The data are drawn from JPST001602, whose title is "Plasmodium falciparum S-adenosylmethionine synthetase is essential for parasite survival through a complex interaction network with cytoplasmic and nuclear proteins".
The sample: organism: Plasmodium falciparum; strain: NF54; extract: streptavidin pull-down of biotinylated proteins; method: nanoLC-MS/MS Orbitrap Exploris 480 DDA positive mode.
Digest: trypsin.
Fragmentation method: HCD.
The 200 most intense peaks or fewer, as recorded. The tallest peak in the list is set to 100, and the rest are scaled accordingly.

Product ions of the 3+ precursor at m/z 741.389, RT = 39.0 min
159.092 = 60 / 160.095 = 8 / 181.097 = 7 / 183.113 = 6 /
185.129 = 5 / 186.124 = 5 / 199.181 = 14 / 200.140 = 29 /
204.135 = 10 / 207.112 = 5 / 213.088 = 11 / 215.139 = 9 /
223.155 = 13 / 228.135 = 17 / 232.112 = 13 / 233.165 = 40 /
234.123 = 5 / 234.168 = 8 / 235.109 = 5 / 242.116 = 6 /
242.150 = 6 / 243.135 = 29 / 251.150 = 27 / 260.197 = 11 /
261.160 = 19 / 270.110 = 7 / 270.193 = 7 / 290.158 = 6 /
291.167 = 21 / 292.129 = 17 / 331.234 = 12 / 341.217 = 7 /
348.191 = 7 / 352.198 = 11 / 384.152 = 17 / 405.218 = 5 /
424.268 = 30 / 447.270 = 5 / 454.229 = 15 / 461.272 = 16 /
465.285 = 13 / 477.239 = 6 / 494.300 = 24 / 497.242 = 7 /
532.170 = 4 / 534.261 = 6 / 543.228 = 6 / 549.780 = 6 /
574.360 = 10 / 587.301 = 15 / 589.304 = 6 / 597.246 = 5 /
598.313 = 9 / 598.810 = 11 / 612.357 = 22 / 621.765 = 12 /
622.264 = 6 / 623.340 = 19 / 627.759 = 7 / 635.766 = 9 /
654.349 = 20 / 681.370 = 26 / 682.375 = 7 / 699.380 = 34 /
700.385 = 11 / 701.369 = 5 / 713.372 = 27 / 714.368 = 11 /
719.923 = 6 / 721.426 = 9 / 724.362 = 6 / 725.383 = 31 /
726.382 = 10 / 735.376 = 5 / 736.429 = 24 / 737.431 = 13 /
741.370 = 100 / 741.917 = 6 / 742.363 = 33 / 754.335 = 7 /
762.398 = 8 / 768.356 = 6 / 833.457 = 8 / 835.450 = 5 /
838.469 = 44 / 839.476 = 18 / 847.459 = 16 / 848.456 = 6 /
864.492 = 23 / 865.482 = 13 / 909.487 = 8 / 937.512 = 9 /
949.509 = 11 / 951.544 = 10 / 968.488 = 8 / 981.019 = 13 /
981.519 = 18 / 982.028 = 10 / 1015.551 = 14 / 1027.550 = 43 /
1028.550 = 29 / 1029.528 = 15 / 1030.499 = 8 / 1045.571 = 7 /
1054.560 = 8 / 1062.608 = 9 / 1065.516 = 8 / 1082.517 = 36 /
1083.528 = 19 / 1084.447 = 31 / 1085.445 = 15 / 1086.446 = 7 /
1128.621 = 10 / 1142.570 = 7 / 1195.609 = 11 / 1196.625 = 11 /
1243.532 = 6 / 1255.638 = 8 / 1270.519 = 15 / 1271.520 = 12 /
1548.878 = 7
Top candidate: HLTIFSPDGNLYQIEYAIK - 99%
Chemical formula: C104H156N24O30
Calculated monoisotopic mass: 2221.1419 Da
Share of listed intensity explained: 33%
Bonds covered: 14 of 18
Labelled peaks: 223.155 a2, 251.150 b2, 260.197 y2, 270.110 int(PDG), 331.234 y3, 348.191 int(IFS), 352.198 b3, 384.152 int(PDGN), 447.270 b4-18, 465.285 b4, 477.239 int(IEYA), 494.300 y4, 534.261 int(YQIE), 589.304 b11-18^2, 598.313 b11^2, 598.810 b11^2 isotope, 612.357 b5, 623.340 y5, 681.370 b6-18, 682.375 b6-18 isotope, 699.380 b6, 700.385 b6 isotope, 735.376 parent-18^3, 736.429 y6, 737.431 y6 isotope, 762.398 y13^2, 847.459 y7-17, 848.456 y7-17 isotope, 864.492 y7, 968.488 b9, 1027.550 y8, 1028.550 y8 isotope, 1029.528 b18-18^2, 1065.516 b10-17, 1082.517 b10, 1083.528 b10 isotope, 1195.609 b11
Probable second peptide in the scan: C(cam)VDIHESENWILASLYSGK, charge 3, m/z 741.03; its peaks: 204.135 y2, 291.167 y3, 454.229 y4, 654.349 y6, 725.383 y7, 838.469 y8, 1084.447 b9, 1270.519 b10